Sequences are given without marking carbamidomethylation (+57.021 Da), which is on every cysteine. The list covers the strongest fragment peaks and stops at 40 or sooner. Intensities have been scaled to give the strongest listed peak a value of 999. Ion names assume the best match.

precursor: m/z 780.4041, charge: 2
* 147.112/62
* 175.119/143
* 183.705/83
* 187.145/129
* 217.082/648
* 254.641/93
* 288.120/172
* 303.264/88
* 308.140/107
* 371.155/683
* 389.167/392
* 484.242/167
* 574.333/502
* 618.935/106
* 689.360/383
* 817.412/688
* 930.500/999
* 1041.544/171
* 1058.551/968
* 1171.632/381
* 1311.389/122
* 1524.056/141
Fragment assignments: {"175.119": "y1", "217.082": "b2", "288.120": "b3", "371.155": "b4-H2O", "389.167": "b4", "484.242": "b5-H2O", "574.333": "y5", "689.360": "y6", "817.412": "y7", "930.500": "y8", "1041.544": "y9-NH3", "1058.551": "y9", "1171.632": "y10"}
Plausible peptides: {"SEATIQLQDGTQIR": "confident, 99%"}
Monoisotopic mass: 1558.7951 Da | Precursor mass error: -0.9 ppm | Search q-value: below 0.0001 | Protein: FecR protein domain-containing protein (B9G79_07185, A0A1Z3N7B9) | Position in protein: 85-98

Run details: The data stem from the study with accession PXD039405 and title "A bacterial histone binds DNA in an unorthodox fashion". Experimental condition: organism: Bdellovibrio bacteriovorus; material: cells; extract: whole cell extract; method: Q Exactive, HCD, 120 min gradient. The proteins underwent trypsin digestion. Fragmentation type: HCD.